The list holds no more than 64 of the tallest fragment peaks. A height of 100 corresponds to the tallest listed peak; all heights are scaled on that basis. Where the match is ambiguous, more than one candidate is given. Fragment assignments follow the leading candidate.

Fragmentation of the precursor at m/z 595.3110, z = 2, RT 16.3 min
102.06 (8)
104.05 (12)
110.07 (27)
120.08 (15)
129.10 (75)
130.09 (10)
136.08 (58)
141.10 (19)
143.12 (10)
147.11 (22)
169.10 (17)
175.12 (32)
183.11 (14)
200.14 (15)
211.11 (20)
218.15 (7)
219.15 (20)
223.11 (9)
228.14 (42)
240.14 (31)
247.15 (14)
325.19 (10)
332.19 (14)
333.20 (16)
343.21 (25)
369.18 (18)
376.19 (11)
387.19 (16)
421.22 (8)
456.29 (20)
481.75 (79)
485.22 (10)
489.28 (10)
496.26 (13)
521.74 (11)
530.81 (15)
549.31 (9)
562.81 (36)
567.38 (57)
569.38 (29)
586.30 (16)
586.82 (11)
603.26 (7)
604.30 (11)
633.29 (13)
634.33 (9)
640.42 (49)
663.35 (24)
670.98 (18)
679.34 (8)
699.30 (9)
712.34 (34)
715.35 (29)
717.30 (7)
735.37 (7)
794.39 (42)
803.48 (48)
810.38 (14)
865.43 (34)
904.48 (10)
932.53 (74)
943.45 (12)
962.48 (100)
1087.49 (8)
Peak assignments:
| m/z | ion |
|---|---|
| 147.11 | y1+ +K |
| 549.31 | y5+ |
| 663.35 | y6+ +N |
| 794.39 | y7+ +M |
| 865.43 | y8+ +A |
| 962.48 | y9+ +P |
| 481.75 | y9++ |
| 228.14 | b2+ +IN |
| 325.19 | b3+ +P |
| 712.34 | b7+ |
| 129.10 | y1-H2O+ |
| 130.09 | y1-NH3+ |
| 211.11 | b2-NH3+ |
| 200.14 | a2+ |
| 485.22 | int PAMNA |
| 104.05 | imm M |
Plausible peptides:
1. INPAMNATMVK (almost certain)
Molecular formula: C50H88N14O15S2; Precursor error: +6.7 ppm; Share of listed intensity explained: 36%; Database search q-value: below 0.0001; Measured neutral mass: 1188.607 Da
Likely co-fragmented peptide: EKEYALLPAR, charge 2, m/z 595.34; its peaks: y1+ 175.12, y3+ 343.21, b3+ 387.19, y4+ 456.29, y5+ 569.38, y6+ 640.42, y7+ 803.48, y8+ 932.53

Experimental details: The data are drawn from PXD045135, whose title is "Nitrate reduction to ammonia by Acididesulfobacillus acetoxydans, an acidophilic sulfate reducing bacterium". Sample origin: Acididesulfobacillus acetoxydans. Sample conditions: strain: DSM 29876; material: cells; medium: anoxic basal medium with glycerol and yeast extract; time: mid-exponential phase; treatment: nitrate as electron acceptor (20 mM nitrate). Proteolytic enzyme: trypsin. How were the spectra acquired? On Orbitrap Exploris 480, using HCD.